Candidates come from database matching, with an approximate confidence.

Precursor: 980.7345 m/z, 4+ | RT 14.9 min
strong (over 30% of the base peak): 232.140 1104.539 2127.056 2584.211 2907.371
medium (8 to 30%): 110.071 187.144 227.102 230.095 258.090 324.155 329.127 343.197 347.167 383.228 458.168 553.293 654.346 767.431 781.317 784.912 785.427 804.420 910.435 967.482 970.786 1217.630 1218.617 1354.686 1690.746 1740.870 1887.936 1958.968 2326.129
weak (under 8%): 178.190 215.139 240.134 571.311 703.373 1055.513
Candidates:
- TLQVETLVEPPEPC(+57.02)AEPAAFGDTLHIHYTGSLVDGR (confidence 0.99)
Mods: carbamidomethylation on C14 | Calculated monoisotopic mass: 3918.9098 Da | Mass error: -0.2 ppm | Bond coverage: 18 of 35
Assignments: 232.140: y2; 347.167: y3; 703.373: y7; 804.420: y8; 967.482: y9; 1104.539: y10; 1217.630: y11; 1354.686: y12; 784.912: y14^2; 1740.870: y16; 1887.936: y17; 1958.968: y18; 2127.056: y20; 2584.211: y24; 2907.371: y27; 215.139: b2; 343.197: b3; 571.311: b5; 1055.513: y20-NH3^2; 553.293: b5-H2O; 654.346: b6-H2O; 767.431: b7-H2O; 187.144: a2; 227.102: EP internal; 230.095: PC(+57.02)-CO internal; 240.134: PAA internal; 258.090: PC(+57.02) internal; 324.155: EPP internal; 329.127: PC(+57.02)A internal; 458.168: EPC(+57.02)A internal; 110.071: imm. H

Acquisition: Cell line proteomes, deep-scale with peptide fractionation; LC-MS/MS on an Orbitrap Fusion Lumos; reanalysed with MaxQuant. Digestion: trypsin. The instrument in this experiment was Orbitrap Fusion Lumos.